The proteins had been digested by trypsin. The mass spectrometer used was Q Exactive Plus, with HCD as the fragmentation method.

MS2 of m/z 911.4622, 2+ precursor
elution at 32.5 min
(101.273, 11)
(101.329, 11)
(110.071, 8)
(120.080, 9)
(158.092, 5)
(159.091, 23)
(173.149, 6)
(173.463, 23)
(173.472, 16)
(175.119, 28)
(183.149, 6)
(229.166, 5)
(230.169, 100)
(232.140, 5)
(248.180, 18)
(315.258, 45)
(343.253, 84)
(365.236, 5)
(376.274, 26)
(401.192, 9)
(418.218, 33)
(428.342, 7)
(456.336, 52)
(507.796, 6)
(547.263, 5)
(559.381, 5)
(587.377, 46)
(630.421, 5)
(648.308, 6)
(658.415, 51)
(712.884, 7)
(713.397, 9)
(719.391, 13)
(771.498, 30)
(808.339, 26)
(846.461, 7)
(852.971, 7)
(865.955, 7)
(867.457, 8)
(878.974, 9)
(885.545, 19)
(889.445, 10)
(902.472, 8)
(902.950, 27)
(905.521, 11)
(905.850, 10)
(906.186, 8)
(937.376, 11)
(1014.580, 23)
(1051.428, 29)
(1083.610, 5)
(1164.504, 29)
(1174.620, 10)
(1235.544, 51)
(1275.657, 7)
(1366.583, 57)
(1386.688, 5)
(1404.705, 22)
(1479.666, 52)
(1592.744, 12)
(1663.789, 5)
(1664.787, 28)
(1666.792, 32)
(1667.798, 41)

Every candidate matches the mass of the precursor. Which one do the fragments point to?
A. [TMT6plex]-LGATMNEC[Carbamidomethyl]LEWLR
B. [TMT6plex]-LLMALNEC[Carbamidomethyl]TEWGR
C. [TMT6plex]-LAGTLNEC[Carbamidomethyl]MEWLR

Answer: B
Tally of matched b and y ions: 3 for A, 22 for B and 3 for C.

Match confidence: very strong
Fragment ions: y1 (175.119) | y2 (232.140) | y3 (418.218) | y4 (547.263) | y5 (648.308) | y6 (808.339) | y7 (937.376) | y8 (1051.428) | y9 (1164.504) | y10 (1235.544) | y11 (1366.583) | y12 (1479.666) | b1 (343.253) | b2 (456.336) | b3 (587.377) | b4 (658.415) | b5 (771.498) | b6 (885.545) | b7 (1014.580) | b8 (1174.620) | b9 (1275.657) | b10 (1404.705) | y1-NH3 (158.092) | y3-NH3 (401.192) | b10-H2O (1386.688) | a1 (315.258) | a2 (428.342) | a3 (559.381) | a4 (630.421) | precursor-NH3++ (902.950) | imm. W (159.091) | intact tag (230.169)